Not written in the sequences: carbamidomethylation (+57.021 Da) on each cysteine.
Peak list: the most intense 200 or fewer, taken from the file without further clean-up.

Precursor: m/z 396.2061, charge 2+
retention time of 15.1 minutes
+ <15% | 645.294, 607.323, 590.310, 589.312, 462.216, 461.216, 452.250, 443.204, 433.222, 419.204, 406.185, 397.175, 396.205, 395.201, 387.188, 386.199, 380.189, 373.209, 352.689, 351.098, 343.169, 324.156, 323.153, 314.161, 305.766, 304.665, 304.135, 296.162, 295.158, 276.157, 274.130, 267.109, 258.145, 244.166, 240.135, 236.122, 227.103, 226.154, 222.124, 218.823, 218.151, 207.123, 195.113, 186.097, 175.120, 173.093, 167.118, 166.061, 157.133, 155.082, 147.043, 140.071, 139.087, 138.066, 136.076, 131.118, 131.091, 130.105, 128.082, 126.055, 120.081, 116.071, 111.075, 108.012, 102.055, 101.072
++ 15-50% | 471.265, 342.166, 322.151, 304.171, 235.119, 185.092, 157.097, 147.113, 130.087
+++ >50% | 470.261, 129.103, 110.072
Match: SPHPPEK
Match confidence: almost certain, 99%
Formula: C35H54N10O11
Error: +0.4 ppm
Matched intensity: 75%
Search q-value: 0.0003
Protein: Apolipoprotein M (APOM, O95445)
Residues: 150-156
Taxon: Homo sapiens
Order taken from the database: none
Matched peaks:
m/z 147.113: y1 +K
m/z 276.157: y2 +E
m/z 373.209: y3 +P
m/z 470.261: y4 +P
m/z 607.323: y5 +H
m/z 352.689: y6^2 +P
m/z 185.092: b2 +SP
m/z 322.151: b3 +H
m/z 419.204: b4 +P
m/z 645.294: b6 +PE
m/z 129.103: y1-H2O
m/z 130.087: y1-NH3
m/z 258.145: y2-H2O
m/z 452.250: y4-H2O
m/z 589.312: y5-H2O
m/z 295.158: y5-H2O^2
m/z 157.097: a2
m/z 396.205: parent^2
m/z 167.118: internal PP-CO
m/z 195.113: internal PP
m/z 207.123: internal PH-CO
m/z 227.103: internal PE
m/z 235.119: internal PH
m/z 324.156: internal PPE
m/z 461.216: internal HPPE
m/z 102.055: immonium E
m/z 110.072: immonium H
m/z 111.075: immonium H isotope
m/z 130.105: y1-H2O isotope
m/z 131.091: y1-NH3 isotope
m/z 186.097: b2 isotope
m/z 236.122: internal PH isotope
m/z 323.153: b3 isotope
m/z 462.216: internal HPPE isotope
m/z 471.265: y4 isotope
m/z 590.310: y5-H2O isotope

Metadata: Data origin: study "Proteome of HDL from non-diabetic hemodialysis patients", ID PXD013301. Species: Homo sapiens. The sample: material: HDL from plasma; clinical group: hemodialysis, non-diabetic. Digestion was done with trypsin. Tandem mass spectra were obtained on Q Exactive.